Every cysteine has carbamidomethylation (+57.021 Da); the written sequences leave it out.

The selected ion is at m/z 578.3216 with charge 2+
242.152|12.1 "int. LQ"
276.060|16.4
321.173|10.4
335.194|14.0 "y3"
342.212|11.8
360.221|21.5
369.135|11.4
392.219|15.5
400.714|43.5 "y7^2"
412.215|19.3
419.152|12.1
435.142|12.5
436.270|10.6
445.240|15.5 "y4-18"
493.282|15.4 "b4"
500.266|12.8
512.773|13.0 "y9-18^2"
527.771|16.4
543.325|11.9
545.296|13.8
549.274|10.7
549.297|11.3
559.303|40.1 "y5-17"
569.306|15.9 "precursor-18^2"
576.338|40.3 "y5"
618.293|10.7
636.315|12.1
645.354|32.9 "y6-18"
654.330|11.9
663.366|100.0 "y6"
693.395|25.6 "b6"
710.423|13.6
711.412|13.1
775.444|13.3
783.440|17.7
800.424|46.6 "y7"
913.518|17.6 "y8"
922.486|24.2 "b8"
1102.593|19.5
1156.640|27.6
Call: LELHSLQTSK [0.80] or LELHSIQTSK [0.20]

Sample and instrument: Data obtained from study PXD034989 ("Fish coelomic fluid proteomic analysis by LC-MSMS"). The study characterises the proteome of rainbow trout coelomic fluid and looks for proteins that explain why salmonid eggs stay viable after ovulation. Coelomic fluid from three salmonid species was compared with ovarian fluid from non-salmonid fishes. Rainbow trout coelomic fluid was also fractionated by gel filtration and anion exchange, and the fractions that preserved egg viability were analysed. Proteolysis was carried out with trypsin. MS instrument: timsTOF Pro.